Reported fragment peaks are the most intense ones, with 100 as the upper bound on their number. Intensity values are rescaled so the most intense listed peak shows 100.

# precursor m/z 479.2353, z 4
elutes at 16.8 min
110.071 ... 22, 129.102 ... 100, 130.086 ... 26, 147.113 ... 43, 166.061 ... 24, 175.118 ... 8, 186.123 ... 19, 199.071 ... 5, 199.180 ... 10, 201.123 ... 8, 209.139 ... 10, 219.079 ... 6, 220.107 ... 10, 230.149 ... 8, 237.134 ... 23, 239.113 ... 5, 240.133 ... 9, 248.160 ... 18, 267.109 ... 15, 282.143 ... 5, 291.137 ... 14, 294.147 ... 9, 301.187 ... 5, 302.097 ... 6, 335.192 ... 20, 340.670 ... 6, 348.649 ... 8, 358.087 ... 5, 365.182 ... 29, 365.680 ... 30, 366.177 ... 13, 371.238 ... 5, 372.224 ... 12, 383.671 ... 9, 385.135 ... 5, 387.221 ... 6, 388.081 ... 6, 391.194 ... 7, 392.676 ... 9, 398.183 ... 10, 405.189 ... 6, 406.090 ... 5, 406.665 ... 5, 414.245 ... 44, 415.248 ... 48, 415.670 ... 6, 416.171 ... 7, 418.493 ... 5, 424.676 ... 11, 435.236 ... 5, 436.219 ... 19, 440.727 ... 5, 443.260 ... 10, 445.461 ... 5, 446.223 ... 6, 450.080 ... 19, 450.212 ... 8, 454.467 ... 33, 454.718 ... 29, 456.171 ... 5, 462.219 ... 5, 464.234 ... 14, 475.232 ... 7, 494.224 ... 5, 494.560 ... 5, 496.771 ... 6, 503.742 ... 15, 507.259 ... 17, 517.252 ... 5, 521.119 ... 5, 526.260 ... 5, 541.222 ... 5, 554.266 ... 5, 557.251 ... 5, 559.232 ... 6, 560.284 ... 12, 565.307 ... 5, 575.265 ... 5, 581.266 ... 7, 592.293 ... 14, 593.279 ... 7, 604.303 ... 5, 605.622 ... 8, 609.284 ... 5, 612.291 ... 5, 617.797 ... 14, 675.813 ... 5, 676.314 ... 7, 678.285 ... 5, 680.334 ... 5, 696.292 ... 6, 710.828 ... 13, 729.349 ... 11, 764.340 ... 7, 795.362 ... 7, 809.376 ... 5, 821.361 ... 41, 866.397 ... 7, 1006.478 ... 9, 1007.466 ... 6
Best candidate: VHEKADDLGKGGNEESTK
How sure: high, 99%
Also possible: none found
PTMs: none; Chemical formula: C78H128N24O32; Theoretical neutral mass: 1912.9126 Da; Precursor mass error: -0.3 ppm; Share of listed intensity explained: 46%; Source protein: Superoxide dismutase [Cu-Zn] (SOD1, P00441); Protein positions: 120-137; Species: Homo sapiens; Observed mass: 1912.912 Da; Residues the ladder does not order: none
Marked peaks:
m/z 110.071: immonium H
m/z 129.102: y1-H2O
m/z 130.086: y1-NH3
m/z 147.113: y1
m/z 209.139: a2
m/z 230.149: y2-H2O
m/z 237.134: b2
m/z 248.160: y2
m/z 302.097: int ADD
m/z 335.192: y3
m/z 340.670: b6²⁺
m/z 366.177: b3
m/z 398.183: b7²⁺
m/z 446.223: y4-H2O
m/z 454.467: y17⁴⁺
m/z 454.718: y17⁴⁺ iso1
m/z 464.234: y4
m/z 475.232: y9²⁺
m/z 503.742: y10²⁺
m/z 560.284: y11²⁺
m/z 565.307: b5
m/z 575.265: y5-H2O
m/z 593.279: y5
m/z 604.303: b12²⁺
m/z 605.622: y17³⁺
m/z 609.284: y12-NH3²⁺
m/z 617.797: y12²⁺
m/z 680.334: b6
m/z 710.828: y14²⁺
m/z 764.340: y7
m/z 795.362: b7
m/z 821.361: y8
m/z 1006.478: y10

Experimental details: Material from Homo sapiens was analysed. Sample details: clinical group: histologically normal; time: adult; material: frontal cortex; extract: basic reversed-phase peptide fractionation; method: basic reversed-phase fractionation, LTQ Orbitrap Elite; fraction: 10. Fragmentation by HCD.